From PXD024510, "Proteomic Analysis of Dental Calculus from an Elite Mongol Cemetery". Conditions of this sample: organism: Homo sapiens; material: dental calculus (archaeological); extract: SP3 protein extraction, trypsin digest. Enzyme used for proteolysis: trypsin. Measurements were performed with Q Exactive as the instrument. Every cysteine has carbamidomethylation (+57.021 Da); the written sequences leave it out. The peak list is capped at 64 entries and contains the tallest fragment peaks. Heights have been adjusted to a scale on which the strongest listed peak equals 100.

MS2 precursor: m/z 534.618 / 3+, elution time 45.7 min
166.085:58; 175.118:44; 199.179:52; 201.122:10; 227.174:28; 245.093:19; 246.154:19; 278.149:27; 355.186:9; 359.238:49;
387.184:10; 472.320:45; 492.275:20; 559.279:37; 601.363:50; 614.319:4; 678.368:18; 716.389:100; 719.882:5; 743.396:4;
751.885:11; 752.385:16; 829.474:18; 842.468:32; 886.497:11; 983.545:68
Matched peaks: 716.389 = y6, 983.545 = y9, 199.179 = internal LL-CO, 601.363 = y5, 359.238 = y3, 472.320 = y4, 175.118 = y1, 227.174 = internal LL, 492.275 = y9^2, 246.154 = y2, 245.093 = internal PM[Oxidation], 678.368 = y12^2, 829.474 = y7, 752.385 = y13^2 13C, 886.497 = y8, 751.885 = y13^2, 387.184 = b7^2, 719.882 = y13-CH4SO^2, 614.319 = y11^2
Top hit: VM[Oxidation]KPM[Oxidation]PGLDELLAR (high, 99%)
Modified residues: oxidation on M2 and oxidation on M5; Bond coverage: 12 of 13